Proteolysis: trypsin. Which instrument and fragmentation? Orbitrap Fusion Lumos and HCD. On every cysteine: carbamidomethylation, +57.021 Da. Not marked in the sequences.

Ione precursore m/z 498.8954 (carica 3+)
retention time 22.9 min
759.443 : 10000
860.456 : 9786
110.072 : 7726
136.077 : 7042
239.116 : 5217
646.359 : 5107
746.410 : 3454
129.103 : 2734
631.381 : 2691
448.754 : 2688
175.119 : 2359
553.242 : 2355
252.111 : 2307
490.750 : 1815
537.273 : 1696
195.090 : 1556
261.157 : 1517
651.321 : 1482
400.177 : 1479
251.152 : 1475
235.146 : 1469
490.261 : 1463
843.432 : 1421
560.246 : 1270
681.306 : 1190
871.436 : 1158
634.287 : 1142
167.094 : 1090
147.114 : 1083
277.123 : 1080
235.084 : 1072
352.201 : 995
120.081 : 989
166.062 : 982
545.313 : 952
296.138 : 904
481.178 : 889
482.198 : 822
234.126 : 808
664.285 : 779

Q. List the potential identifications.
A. {"ASHEQQYNFENK": "very high"}

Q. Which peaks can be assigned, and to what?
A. {"110.072": "immonium H", "120.081": "immonium F", "129.103": "y1-H2O", "136.077": "immonium Y", "147.114": "y1", "261.157": "y2", "277.123": "b5^2", "296.138": "b3", "537.273": "y4", "553.242": "b5", "634.287": "y5-NH3", "651.321": "y5", "664.285": "b6-NH3", "681.306": "b6"}

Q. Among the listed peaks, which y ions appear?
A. y1, y2, y4 and y5.

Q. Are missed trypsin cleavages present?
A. Zero.